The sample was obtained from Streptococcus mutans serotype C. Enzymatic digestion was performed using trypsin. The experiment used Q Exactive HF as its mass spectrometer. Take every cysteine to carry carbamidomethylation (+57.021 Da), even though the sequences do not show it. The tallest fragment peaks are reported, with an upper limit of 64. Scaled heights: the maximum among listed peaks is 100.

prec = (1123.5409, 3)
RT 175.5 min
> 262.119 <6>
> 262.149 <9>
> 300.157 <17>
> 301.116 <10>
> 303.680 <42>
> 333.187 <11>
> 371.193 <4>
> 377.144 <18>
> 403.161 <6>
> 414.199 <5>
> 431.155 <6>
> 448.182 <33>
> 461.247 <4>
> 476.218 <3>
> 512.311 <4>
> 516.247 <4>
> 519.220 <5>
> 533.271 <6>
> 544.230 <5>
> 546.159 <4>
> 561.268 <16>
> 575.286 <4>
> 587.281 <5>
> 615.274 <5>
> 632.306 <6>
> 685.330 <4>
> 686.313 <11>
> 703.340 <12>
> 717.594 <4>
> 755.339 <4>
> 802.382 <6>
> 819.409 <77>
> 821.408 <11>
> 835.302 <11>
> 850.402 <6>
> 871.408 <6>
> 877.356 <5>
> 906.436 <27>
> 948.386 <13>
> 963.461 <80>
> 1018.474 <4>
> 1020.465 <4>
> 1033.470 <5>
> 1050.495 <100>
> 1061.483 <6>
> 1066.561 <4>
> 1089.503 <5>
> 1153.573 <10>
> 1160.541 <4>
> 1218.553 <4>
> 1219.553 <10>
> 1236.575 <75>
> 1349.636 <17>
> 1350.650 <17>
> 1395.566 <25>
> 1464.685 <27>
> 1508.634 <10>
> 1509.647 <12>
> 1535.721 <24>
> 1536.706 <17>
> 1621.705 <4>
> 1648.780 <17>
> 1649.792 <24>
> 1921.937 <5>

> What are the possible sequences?
1. FNDAIAAFDADDEILVLADLWSGSPFNQASR	firm

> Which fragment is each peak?
262.119 (b2) | 262.149 (y2) | 300.157 (int. DAI) | 301.116 (int. NDA) | 333.187 (y3) | 371.193 (int. DAIA) | 377.144 (b3) | 414.199 (int. NDAI) | 431.155 (b4-NH3) | 448.182 (b4) | 461.247 (y4) | 533.271 (a5) | 544.230 (b5-NH3) | 561.268 (b5) | 575.286 (y5) | 615.274 (b6-NH3) | 632.306 (b6) | 685.330 (b7-H2O) | 686.313 (b7-NH3) | 703.340 (b7) | 802.382 (y7-NH3) | 819.409 (y7) | 850.402 (b8) | 906.436 (y8) | 963.461 (y9) | 1018.474 (b10-H2O) | 1033.470 (y10-NH3) | 1050.495 (y10) | 1218.553 (y11-H2O) | 1219.553 (y11-NH3) | 1236.575 (y11) | 1349.636 (y12) | 1350.650 (y12 iso1) | 1395.566 (b13) | 1464.685 (y13) | 1508.634 (b14) | 1509.647 (b14 iso1) | 1535.721 (y14) | 1648.780 (y15) | 1649.792 (y15 iso1)

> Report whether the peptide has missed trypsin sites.
No missed cleavages.

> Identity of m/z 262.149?
For m/z 262.149, the assignment is y2: the last 2 residues (SR), charge 1+.